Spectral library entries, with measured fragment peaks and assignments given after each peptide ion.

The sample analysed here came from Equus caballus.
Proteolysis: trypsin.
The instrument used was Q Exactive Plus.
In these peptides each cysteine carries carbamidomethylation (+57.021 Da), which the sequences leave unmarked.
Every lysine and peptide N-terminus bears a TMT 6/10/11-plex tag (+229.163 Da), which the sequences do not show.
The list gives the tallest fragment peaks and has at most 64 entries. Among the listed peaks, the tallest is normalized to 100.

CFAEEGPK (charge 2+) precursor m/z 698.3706
102.0553	5	imm. E
110.0715	18	?
116.0165	6	?
120.0805	3	imm. F
133.0430	15	imm. C(cam)
136.0755	4	?
138.0554	6	?
144.0657	3	?
155.1262	4	?
158.0919	3	?
162.0220	9	?
173.1496	6	?
175.1191	6	?
175.1560	5	?
176.1594	7	?
179.0483	28	?
186.1529	7	?
188.1597	8	?
204.0858	5	?
229.1668	3	?
230.1700	100	tag ion
248.1800	6	?
317.2022	7	?
331.2177	3	?
358.2271	3	?
362.2053	17	a1
376.2747	15	y1
386.2603	3	?
388.2384	3	?
390.2004	35	b1
473.3285	23	y2
509.2744	6	a2
530.3495	21	y3
537.2689	11	b2
537.8207	3	?
544.2758	3	?
559.3089	3	?
586.4138	5	?
608.3052	8	b3
649.3708	4	?
658.3163	4	?
659.3992	6	?
660.3907	3	?
689.3665	5	parent-H2O 2+
709.3546	3	a4
737.3474	13	b4
788.4305	5	y5
838.3953	4	a5
848.4223	4	?
859.4745	5	y6
860.4659	3	?
861.4634	3	?
866.3908	12	b5
923.4075	7	b6
968.0161	3	?
968.5208	5	?
969.5104	3	?
1006.5444	9	y7
1048.3992	3	?
1105.4161	7	?
1166.5565	4	?
1220.5840	3	?
1237.6091	23	?
1241.6177	18	?
How sure: very high, 99%

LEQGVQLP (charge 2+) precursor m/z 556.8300
101.0713	33	imm. Q
102.0555	1	imm. E
110.0715	1	?
116.0168	1	?
116.0707	100	y1
133.0435	2	?
141.0658	1	?
157.0972	3	internal-GV
175.1563	1	?
196.1440	2	?
197.1283	6	?
214.1549	6	internal-QL-CO
224.1391	2	?
228.1332	3	internal-VQ
229.1541	17	y2
230.1710	13	tag ion
242.1491	3	internal-QL
285.1563	2	internal-QGV
286.6843	2	?
300.6808	11	?
315.2589	7	a1
329.1918	9	?
343.2538	16	b1
347.2112	1	?
350.2061	1	?
355.7237	1	?
356.2164	1	?
364.7293	2	?
378.7259	1	?
442.3214	2	?
444.3020	4	a2
471.3033	1	?
472.2961	22	b2
489.3226	5	?
499.2999	1	?
511.3437	2	?
572.3609	4	a3
600.3553	22	b3
613.3867	1	?
629.3822	5	a4
639.3654	2	b4-H2O
640.3484	4	b4-NH3
656.3749	4	?
657.3761	97	b4
711.4266	1	?
727.4500	1	?
728.4496	24	a5
739.4335	1	?
755.4490	3	?
756.4442	56	b5
773.4705	8	?
840.5063	1	?
856.5084	13	a6
883.5073	2	?
884.5024	53	b6
952.5659	1	?
953.5874	1	?
969.5974	2	a7
997.5903	5	b7
How sure: very high, 99%